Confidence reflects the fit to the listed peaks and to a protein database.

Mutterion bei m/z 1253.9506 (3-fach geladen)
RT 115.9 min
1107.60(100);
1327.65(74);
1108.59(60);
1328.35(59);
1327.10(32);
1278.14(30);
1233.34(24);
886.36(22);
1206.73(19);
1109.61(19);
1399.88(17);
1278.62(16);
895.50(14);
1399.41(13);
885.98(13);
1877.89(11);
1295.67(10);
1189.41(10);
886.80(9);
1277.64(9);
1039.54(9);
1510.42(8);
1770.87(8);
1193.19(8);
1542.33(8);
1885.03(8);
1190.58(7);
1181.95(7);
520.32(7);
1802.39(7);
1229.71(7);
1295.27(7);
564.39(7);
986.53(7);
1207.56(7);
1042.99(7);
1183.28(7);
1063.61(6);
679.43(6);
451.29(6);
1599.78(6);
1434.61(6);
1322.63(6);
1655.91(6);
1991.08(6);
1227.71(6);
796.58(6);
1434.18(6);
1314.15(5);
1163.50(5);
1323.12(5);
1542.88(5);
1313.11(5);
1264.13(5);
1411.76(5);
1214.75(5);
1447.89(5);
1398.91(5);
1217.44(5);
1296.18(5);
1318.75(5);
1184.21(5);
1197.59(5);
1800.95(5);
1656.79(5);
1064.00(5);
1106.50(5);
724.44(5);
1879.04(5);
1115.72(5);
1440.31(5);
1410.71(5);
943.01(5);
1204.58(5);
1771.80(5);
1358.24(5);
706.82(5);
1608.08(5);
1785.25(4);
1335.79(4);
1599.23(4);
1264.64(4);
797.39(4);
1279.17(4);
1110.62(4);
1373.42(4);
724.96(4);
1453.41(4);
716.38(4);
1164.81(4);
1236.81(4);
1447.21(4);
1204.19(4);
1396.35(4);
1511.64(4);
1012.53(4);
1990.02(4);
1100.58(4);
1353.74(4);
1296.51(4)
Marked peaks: {"y1": 451.29, "b6²⁺": 520.32, "y2": 564.39, "y3": 679.43, "b4": 796.58, "b13²⁺": 885.98, "y5": 895.50, "b6": 1039.54, "y7": 1107.60, "y7 iso1": 1108.59, "b19²⁺": 1204.19, "y8": 1206.73, "y8 iso1": 1207.56, "b20²⁺": 1277.64, "b21²⁺": 1327.10, "y9-H2O": 1335.79, "y9": 1353.74, "y10": 1410.71, "b10-H2O": 1411.76, "b11": 1542.88, "b12": 1655.91, "b12 iso1": 1656.79, "b13": 1770.87, "y15": 1990.02, "y15 iso1": 1991.08}
Peptide call: [TMTpro]-YRGDQDATMSILDISMM[Oxidation]TGFVPDTDDLK[TMTpro] (tentative, 50%); or [TMTpro]-YRGDQDATMSILDISM[Oxidation]MTGFVPDTDDLK[TMTpro] (tentative, 45%)
The doubt is over which residue is modified.
Precursor neutral mass: 3758.830 Da

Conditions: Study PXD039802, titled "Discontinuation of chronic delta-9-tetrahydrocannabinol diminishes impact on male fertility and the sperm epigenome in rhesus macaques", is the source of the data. Origin (species): Macaca mulatta. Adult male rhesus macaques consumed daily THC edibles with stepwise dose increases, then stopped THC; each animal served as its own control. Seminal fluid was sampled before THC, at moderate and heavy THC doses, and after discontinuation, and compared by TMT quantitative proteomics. Recorded for this sample: run type: fraction series; material: seminal fluid; mixed conditions: pre-THC, moderate THC, heavy THC and post-discontinuation samples plus pooled reference. Proteolysis: trypsin. Mass spectrometer: Orbitrap Fusion. The fragment scans are low resolution (about ±0.5 m/z).